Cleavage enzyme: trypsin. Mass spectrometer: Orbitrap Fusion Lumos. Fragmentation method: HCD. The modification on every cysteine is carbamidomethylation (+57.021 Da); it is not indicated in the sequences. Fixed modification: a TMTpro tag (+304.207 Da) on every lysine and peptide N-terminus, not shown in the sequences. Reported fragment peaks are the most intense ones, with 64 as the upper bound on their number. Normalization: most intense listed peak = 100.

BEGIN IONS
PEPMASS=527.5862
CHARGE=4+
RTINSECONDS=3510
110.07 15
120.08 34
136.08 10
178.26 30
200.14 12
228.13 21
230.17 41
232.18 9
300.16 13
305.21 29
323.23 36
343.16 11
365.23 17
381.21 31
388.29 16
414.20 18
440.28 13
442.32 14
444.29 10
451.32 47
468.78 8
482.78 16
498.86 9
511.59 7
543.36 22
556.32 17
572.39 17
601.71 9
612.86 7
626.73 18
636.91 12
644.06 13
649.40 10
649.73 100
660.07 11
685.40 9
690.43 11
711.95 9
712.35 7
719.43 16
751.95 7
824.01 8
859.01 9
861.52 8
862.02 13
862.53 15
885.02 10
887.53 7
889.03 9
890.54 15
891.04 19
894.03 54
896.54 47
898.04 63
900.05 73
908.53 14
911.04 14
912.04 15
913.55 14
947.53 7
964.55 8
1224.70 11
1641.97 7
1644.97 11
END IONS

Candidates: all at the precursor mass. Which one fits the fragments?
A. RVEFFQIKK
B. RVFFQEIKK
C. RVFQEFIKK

C = RVFQEFIKK.

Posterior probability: 99%
Assigned peaks: imm. F = 120.08, tag ion = 305.21, y2++ = 442.32, y1 = 451.32, b5++ = 482.78, y3++ = 498.86, b2-NH3 = 543.36, b6++ = 556.32, y4++ = 572.39, b7++ = 612.86, y5++ = 636.91, b3-NH3 = 690.43, y8++ = 824.01, b5-NH3 = 947.53, b5 = 964.55, b7 = 1224.70